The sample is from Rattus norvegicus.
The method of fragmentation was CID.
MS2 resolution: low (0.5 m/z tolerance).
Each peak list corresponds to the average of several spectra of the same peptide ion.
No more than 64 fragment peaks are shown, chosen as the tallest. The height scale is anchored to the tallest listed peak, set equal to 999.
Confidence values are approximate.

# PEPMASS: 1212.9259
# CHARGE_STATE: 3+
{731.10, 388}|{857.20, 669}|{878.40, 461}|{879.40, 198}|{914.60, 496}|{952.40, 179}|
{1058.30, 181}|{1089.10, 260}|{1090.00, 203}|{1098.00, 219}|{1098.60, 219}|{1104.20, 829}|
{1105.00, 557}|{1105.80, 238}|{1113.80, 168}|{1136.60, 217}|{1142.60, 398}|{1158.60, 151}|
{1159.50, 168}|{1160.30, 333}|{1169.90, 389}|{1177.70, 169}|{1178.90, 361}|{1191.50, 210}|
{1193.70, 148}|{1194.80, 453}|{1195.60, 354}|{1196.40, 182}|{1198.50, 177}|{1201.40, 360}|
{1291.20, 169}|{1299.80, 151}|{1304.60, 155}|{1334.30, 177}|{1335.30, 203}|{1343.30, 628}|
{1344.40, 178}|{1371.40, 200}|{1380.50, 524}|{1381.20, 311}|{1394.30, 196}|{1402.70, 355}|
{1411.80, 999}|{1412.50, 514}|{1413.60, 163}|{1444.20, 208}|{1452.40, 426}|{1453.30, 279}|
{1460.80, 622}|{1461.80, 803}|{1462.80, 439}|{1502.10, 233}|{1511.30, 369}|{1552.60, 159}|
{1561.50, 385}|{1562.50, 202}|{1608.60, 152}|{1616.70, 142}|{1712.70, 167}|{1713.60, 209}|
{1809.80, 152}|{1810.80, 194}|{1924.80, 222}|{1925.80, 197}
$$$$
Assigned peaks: y8 878.40; y12 1304.60; y13 +R 1460.80; y13 2+ 731.10; y15 2+ +HD 857.20; y16 2+ +D 914.60; y19 2+ +ATD 1058.30; y21 2+ +LQ 1178.90; y23 2+ +IE 1299.80; y24 2+ +S 1343.30; y25 2+ +H 1411.80; y28 2+ +TVV 1561.50; y30 3+ +GM 1104.20; y31 3+ +D 1142.60; b9 952.40; b17 1809.80; b18 +D 1924.80; b20 2+ +HD 1089.10; b25 2+ 1380.50; b29 2+ 1616.70; y16-NH3 1810.80; y24-H2O 2+ 1334.30; b25-H2O 2+ 1371.40; y15 or y31 2+ 1712.70; y8 isotope 879.40; b18 isotope 1925.80
Ranking: {"VLDGMTVVHSIELQATDDHDRPLTDC[+57.0215]TIVNSGK": "90%"}
Modifications: carbamidomethylation on C26
Theoretical neutral mass: 3635.7560 Da
Matched intensity: 47%